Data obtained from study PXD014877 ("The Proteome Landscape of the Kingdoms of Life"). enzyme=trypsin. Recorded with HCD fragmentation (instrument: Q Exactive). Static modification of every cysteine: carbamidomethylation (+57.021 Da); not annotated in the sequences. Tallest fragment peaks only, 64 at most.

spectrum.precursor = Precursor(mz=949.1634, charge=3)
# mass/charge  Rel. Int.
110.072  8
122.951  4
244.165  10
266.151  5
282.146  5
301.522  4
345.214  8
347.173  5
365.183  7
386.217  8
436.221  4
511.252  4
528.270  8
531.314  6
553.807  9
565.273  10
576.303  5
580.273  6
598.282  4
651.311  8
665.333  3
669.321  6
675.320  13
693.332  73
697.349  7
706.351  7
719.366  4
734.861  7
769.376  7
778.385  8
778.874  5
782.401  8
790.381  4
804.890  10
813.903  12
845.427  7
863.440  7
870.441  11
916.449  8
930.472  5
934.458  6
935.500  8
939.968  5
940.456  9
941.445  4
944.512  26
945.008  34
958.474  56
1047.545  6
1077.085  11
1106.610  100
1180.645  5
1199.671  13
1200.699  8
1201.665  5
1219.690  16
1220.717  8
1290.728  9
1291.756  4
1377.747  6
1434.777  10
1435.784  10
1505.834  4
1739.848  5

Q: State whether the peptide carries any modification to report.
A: Nope.

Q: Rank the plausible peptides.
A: EVQHAQPPAPPSTAGSALPTTYISVTPK [99%]

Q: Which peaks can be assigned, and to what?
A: 110.072 is imm(H), 244.165 is y2, 266.151 is int. PPA, 282.146 is int. PPS, 345.214 is y3, 347.173 is b6^2, 511.252 is int. PPSTAG, 528.270 is b10^2, 531.314 is y5, 553.807 is y10^2, 565.273 is b5, 576.303 is int. PTTYI, 665.333 is a6, 675.320 is b6-H2O, 693.332 is b6, 697.349 is b14-H2O^2, 706.351 is b14^2, 734.861 is b15^2, 769.376 is b16-H2O^2, 778.385 is b16^2, 790.381 is b7, 804.890 is b17-H2O^2, 813.903 is b17^2, 870.441 is b18^2, 935.500 is y19-H2O^2, 940.456 is b9-H2O, 941.445 is b9-NH3, 944.512 is y19^2, 945.008 is y19^2 13C, 958.474 is b9, 1077.085 is y22^2, 1106.610 is y10, 1201.665 is y11-H2O, 1219.690 is y11, 1290.728 is y12, 1377.747 is y13, 1434.777 is y14, 1435.784 is y14 13C, 1505.834 is y15, 1739.848 is b18

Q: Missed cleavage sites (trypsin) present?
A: No site was missed.

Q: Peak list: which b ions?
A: b5, b6, b7, b9, b10, b14, b15, b16, b17 and b18.

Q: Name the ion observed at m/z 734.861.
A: The ion at m/z 734.861 is b15^2, corresponding to the first 15 residues (EVQHAQPPAPPSTAG), charge 2+.